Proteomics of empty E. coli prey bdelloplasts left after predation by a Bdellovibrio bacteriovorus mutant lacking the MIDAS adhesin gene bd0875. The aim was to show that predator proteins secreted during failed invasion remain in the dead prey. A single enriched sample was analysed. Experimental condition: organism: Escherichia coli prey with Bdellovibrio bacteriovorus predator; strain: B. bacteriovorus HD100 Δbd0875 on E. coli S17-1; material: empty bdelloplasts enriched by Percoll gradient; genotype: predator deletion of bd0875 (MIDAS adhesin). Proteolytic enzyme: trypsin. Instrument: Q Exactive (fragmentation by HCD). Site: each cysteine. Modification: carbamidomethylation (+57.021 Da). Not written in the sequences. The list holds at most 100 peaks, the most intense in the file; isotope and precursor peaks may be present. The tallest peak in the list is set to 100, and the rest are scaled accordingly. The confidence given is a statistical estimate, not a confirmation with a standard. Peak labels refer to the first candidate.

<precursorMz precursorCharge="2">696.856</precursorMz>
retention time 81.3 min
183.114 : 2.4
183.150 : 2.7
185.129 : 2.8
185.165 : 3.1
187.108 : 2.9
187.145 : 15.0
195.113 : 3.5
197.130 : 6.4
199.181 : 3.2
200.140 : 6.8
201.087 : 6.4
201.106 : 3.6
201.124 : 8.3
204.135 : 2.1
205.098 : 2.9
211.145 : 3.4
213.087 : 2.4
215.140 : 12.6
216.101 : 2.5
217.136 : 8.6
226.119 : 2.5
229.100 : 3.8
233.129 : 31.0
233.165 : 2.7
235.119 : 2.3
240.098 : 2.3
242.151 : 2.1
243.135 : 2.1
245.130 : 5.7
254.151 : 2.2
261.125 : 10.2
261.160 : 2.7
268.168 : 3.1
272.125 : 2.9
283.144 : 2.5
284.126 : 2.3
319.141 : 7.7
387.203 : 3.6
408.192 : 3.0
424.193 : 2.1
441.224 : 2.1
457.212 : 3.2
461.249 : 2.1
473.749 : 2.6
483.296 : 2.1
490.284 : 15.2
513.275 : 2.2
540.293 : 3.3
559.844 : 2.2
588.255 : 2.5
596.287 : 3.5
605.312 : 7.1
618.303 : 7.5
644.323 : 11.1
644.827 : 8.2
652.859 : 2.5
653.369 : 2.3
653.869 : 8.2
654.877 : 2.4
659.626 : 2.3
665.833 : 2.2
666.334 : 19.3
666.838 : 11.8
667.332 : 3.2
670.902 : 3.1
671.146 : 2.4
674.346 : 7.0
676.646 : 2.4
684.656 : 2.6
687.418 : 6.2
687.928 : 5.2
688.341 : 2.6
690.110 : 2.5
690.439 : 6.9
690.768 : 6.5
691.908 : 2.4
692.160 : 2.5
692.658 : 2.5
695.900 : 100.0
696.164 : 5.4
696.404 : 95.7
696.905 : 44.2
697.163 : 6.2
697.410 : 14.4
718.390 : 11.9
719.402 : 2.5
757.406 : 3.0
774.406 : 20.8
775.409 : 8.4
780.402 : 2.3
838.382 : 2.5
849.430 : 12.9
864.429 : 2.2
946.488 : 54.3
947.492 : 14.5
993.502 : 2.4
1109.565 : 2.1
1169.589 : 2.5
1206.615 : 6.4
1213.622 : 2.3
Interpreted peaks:
y4: 490.284
y5 +D: 605.312
y6 +L: 718.390
y7 +M: 849.430
y8 +P: 946.488
y8²⁺: 473.749
y9 +Y: 1109.565
y10 +P: 1206.615
b2 +SV: 187.108
y11-H2O²⁺: 644.323
parent-NH3²⁺: 688.341
int(PMLD): 457.212
int(PMLDM): 588.255
y11-H2O²⁺+i: 644.827
y8+i: 947.492
Best candidate: SVPYPMLDMIAR 0.99
Elemental formula: C62H101N15O17S2 | Theoretical neutral mass: 1391.6941 Da | Matched intensity: 20% | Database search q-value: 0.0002 | Observed mass: 1391.697 Da